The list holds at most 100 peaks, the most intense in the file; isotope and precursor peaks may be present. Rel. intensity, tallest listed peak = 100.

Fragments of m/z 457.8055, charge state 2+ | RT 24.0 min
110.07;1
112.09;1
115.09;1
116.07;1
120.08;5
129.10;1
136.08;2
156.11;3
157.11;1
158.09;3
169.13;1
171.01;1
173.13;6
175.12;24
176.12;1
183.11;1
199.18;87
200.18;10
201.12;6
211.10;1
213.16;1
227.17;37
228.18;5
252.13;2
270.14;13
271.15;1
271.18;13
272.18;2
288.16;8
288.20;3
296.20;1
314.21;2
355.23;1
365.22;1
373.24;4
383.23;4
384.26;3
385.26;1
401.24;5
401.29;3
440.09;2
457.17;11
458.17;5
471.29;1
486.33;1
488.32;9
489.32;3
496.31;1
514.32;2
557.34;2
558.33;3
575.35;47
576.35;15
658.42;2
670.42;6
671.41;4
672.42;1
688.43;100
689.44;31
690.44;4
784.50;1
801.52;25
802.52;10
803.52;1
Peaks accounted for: 175.12 is y1 | 288.20 is y2 | 401.29 is y3 | 488.32 is y4 | 575.35 is y5 | 688.43 is y6 | 801.52 is y7 | 227.17 is b2 | 514.32 is b5 | 157.11 is y1-H2O | 158.09 is y1-NH3 | 271.18 is y2-NH3 | 384.26 is y3-NH3 | 471.29 is y4-NH3 | 557.34 is y5-H2O | 558.33 is y5-NH3 | 670.42 is y6-H2O | 671.41 is y6-NH3 | 496.31 is b5-H2O | 199.18 is a2 | 486.33 is a5 | 173.13 is int. LS-CO | 183.11 is int. LS-H2O | 201.12 is int. LS | 270.14 is int. LSS-H2O | 288.16 is int. LSS | 296.20 is int. LLS-H2O | 314.21 is int. LLS | 401.24 is int. LLSS | 112.09 is imm(R-NH3) | 176.12 is y1 isotope | 200.18 is a2 isotope | 228.18 is b2 isotope | 271.15 is int. LSS-H2O isotope | 272.18 is y2-NH3 isotope | 385.26 is y3-NH3 isotope | 489.32 is y4 isotope | 576.35 is y5 isotope | 672.42 is y6-NH3 isotope | 689.44 is y6 isotope | 690.44 is y6 2nd isotope | 802.52 is y7 isotope | 803.52 is y7 2nd isotope
Best candidate: ILLSSLIR
Probability correct: 0.98
Modified residues: none | Elemental formula: C42H79N11O11 | Monoisotopic mass: 913.5961 Da | Explained intensity: 91% | Backbone bonds with an ion: 7 of 7 | Peptide ends: one end was not made by the enzyme | Residues whose order the peaks leave open: none

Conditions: The origin of the sample is Mus musculus. enzyme=trypsin. Measured on Q Exactive HF (HCD).